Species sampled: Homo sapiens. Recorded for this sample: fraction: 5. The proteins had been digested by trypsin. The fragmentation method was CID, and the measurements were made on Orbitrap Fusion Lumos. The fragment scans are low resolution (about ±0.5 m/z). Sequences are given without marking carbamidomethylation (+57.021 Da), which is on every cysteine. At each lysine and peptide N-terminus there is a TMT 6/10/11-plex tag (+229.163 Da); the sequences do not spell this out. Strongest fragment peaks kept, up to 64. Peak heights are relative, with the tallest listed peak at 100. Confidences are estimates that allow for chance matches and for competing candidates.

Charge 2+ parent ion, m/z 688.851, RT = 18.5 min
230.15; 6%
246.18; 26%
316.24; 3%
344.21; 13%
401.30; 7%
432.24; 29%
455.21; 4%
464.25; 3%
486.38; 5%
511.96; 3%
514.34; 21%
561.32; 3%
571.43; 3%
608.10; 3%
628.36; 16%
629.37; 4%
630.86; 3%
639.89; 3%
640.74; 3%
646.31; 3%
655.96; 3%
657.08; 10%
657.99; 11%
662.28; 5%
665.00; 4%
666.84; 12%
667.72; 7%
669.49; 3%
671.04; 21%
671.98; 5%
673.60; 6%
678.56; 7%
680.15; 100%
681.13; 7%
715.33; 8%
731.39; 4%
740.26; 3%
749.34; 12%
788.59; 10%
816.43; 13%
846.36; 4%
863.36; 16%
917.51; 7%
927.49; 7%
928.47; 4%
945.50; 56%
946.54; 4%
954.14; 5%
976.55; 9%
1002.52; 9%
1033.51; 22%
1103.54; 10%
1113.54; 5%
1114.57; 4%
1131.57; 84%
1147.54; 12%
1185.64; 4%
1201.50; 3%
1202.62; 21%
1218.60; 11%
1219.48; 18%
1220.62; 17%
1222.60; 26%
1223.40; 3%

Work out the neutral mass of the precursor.
In daltons, 1375.687, from (m/z − 1.00728) × 2.

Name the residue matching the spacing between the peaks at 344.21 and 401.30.
Gap 57.09: glycine (G), residue mass 57.02.

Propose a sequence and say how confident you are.
- NGLNSTEGEAR (confidence 99%)

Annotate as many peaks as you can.
246.18 y2, 432.24 y4, 561.32 y5, 662.28 y6, 749.34 y7, 863.36 y8, 976.55 y9, 1033.51 y10, 344.21 b1, 401.30 b2, 514.34 b3, 628.36 b4, 715.33 b5, 816.43 b6, 945.50 b7, 1002.52 b8, 1131.57 b9, 1202.62 b10, 731.39 y7-H2O, 846.36 y8-NH3, 927.49 b7-H2O, 1113.54 b9-H2O, 1185.64 b10-NH3, 316.24 a1, 486.38 a3, 917.51 a7, 1103.54 a9, 680.15 p-H2O^2, 629.37 b4 M+1, 946.54 b7 M+1